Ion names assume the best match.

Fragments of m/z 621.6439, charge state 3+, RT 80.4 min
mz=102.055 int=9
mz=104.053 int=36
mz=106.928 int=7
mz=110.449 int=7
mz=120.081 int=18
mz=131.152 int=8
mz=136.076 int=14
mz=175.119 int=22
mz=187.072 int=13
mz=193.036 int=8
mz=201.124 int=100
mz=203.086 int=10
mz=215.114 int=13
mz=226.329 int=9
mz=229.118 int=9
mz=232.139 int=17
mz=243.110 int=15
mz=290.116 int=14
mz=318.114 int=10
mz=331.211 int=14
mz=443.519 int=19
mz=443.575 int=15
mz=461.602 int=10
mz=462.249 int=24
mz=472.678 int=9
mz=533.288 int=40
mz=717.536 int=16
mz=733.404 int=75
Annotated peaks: 175.119 -> y1; 232.139 -> y2; 331.211 -> y3; 462.249 -> y4; 533.288 -> y5; 733.404 -> y7; 229.118 -> b2; 215.114 -> y2-NH3; 201.124 -> a2; 187.072 -> internal GE; 203.086 -> internal AM; 243.110 -> internal NQ; 290.116 -> internal SAM; 318.114 -> internal MGE; 102.055 -> Imm-E; 104.053 -> Imm-M
Assignment: DINQTQMGELISAMVGR (90%)
Modifications: none | Mass error: +3.9 ppm | Explained intensity: 75% | Cleavages seen: 7 of 16 | Protein match: Ribose/galactose/methyl galactoside import ATP-binding protein (mglA, A0A0B7GQP1)

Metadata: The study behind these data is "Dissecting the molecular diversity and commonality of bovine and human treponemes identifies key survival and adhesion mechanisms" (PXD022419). Experimental condition: material: cell pellet. Proteins were digested with trypsin. Which instrument? Q Exactive.